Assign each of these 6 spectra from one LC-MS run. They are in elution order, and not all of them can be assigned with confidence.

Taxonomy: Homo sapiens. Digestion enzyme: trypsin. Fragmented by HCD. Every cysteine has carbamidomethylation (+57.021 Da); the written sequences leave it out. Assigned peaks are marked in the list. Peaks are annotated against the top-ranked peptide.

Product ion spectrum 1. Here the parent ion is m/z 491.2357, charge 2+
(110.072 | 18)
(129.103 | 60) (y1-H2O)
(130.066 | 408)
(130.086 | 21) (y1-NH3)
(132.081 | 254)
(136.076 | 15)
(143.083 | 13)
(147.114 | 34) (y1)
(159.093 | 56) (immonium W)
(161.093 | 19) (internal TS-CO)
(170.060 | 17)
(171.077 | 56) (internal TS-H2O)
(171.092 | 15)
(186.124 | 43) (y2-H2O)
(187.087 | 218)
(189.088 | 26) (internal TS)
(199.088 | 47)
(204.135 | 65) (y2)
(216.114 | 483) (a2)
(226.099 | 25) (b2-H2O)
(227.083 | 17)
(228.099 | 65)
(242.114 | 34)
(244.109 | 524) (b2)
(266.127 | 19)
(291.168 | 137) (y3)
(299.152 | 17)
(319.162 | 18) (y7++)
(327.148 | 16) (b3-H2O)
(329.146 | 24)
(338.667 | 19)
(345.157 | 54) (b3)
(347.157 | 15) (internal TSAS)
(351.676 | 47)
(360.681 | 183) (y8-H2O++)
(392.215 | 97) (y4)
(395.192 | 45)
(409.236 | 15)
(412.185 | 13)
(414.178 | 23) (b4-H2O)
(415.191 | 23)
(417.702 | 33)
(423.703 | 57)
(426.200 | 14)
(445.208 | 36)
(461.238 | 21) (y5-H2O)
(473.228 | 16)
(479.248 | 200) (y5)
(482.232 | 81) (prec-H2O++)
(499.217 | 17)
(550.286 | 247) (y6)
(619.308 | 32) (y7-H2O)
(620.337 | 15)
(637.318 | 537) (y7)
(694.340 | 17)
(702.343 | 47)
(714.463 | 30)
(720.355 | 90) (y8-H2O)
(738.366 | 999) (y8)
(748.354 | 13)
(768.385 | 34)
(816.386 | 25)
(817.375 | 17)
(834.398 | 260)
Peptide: GWTSASTSGK
Chance of being right: 0.99
Modifications: none
Precursor error: +0.5 ppm

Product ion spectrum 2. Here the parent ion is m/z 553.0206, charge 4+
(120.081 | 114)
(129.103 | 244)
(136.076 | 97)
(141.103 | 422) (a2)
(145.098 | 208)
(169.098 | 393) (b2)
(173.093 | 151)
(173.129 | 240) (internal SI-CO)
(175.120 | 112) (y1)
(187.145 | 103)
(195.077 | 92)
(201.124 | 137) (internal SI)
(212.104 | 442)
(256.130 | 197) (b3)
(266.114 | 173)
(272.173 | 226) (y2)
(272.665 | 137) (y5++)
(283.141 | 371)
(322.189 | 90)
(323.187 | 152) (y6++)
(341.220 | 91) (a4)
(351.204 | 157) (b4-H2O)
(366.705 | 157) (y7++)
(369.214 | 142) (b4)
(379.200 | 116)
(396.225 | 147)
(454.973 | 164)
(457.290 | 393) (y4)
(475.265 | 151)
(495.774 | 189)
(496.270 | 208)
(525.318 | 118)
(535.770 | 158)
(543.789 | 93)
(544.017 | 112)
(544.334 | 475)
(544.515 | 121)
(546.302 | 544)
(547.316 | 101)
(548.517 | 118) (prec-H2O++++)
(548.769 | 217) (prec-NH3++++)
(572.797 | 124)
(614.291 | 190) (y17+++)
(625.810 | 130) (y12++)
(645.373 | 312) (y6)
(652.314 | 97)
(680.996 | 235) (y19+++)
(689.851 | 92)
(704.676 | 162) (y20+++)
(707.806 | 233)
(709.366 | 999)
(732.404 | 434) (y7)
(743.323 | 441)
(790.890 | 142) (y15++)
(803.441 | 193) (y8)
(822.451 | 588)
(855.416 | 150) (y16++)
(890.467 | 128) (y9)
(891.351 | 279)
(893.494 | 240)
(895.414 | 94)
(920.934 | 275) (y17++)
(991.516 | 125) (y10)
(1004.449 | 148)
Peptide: PASIMESDKGW(+15.99)TSASTSGKPR
Chance of being right: 0.70
Other contenders: PASIM(+15.99)ESDKGWTSASTSGKPR 0.25

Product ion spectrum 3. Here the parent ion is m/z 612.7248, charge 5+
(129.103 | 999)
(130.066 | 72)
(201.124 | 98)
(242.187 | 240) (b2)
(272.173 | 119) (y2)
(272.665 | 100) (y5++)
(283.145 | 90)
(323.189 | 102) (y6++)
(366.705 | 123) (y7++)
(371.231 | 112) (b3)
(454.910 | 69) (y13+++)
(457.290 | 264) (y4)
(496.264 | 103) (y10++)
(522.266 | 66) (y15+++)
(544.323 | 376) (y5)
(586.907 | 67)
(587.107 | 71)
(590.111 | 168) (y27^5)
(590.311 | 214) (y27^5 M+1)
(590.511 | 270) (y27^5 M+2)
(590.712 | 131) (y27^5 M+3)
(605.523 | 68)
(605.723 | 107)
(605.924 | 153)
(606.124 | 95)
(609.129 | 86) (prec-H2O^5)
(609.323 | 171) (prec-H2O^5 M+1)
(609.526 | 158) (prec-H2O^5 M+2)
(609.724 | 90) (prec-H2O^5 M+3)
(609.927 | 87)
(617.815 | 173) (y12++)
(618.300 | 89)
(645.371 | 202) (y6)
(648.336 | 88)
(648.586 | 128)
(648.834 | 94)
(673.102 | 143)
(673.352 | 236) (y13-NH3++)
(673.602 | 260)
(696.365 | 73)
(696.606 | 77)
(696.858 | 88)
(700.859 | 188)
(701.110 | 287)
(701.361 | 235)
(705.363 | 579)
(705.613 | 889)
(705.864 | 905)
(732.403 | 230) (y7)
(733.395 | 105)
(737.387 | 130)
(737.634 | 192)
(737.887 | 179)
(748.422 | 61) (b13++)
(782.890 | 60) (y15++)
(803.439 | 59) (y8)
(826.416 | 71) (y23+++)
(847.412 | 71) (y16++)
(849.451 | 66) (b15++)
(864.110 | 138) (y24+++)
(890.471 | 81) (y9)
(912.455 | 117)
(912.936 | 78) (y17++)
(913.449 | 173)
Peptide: LKEVLQRPASIMESDKGWTSASTSGKPR
Chance of being right: 0.99
Modifications: none
Precursor error: +0.2 ppm

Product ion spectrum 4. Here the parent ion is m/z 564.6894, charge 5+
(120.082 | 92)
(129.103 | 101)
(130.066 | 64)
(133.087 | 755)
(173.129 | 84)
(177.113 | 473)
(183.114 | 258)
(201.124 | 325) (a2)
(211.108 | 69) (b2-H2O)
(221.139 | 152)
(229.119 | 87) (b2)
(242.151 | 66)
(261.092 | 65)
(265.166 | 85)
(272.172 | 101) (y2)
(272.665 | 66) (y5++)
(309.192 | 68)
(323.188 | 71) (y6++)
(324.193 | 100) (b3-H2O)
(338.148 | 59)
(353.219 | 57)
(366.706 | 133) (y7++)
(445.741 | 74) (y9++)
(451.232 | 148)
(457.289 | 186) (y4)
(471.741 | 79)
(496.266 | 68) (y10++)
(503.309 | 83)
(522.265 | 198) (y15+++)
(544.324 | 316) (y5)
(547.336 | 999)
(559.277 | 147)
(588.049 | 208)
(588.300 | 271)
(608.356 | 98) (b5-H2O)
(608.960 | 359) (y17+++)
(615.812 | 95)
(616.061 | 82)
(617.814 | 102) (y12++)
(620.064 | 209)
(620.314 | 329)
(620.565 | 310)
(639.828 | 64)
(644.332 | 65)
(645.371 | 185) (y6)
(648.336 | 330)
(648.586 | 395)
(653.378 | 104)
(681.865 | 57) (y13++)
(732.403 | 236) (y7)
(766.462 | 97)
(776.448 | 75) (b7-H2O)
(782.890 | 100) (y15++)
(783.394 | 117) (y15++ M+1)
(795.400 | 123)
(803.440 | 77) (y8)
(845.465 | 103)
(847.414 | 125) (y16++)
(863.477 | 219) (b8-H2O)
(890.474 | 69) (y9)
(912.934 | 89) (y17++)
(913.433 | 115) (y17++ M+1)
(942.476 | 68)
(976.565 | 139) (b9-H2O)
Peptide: EVLQRPASIMESDKGWTSASTSGKPR with an M+1 precursor
Chance of being right: 0.90
Modifications: none

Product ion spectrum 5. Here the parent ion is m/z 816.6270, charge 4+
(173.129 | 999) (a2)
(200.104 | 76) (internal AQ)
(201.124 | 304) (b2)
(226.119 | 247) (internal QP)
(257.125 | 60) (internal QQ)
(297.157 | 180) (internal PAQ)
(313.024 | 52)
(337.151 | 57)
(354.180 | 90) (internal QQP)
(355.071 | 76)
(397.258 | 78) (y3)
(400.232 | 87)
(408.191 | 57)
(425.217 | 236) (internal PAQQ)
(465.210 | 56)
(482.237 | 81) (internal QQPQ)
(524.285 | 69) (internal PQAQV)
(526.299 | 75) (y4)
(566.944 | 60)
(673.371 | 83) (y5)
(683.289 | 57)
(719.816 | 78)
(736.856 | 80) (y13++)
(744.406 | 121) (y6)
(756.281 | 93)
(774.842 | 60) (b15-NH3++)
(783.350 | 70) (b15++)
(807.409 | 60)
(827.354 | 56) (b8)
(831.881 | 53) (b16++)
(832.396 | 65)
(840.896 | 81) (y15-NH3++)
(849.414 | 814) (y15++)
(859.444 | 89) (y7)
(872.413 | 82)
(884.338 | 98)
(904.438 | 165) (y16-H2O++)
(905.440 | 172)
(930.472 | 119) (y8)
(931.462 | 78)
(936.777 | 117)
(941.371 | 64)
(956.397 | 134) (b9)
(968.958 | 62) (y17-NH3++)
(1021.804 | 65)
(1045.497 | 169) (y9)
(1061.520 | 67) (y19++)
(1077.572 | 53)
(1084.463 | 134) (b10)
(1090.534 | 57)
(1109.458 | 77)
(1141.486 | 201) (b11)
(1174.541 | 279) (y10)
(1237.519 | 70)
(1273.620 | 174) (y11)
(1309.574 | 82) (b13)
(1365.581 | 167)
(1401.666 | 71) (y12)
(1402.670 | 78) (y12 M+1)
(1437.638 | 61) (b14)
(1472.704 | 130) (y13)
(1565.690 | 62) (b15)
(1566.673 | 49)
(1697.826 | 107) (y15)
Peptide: TVDTDSHAEQGPAQQPQAQVEDADAFEHIK with an M+1 precursor
Chance of being right: 0.90
Modifications: none

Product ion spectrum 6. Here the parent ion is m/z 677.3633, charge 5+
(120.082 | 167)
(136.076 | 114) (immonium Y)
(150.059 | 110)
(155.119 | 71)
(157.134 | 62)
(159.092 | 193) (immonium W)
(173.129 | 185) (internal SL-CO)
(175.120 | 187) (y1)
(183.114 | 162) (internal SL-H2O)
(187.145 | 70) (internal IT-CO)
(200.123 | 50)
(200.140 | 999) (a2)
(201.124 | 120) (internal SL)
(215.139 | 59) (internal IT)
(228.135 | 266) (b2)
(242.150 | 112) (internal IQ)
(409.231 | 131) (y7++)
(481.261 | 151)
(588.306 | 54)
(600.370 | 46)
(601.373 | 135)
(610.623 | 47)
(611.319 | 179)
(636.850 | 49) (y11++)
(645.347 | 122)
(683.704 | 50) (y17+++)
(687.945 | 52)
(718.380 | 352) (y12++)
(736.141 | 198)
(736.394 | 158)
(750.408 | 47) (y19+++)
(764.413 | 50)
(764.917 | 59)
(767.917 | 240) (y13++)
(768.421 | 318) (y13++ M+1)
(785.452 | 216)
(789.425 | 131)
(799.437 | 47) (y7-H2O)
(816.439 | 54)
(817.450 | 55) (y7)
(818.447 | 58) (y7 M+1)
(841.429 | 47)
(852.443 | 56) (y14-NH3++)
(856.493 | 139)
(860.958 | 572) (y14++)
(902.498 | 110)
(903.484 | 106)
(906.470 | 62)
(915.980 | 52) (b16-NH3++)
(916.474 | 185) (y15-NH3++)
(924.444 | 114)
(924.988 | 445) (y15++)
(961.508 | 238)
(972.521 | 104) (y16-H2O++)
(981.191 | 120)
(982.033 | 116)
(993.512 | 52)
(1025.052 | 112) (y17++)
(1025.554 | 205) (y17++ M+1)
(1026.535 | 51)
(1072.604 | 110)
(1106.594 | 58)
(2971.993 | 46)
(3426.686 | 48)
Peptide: NITLPHLESQSLSIQWVYNILDKKAEADR with an M+1 precursor
Chance of being right: 0.90
Modifications: none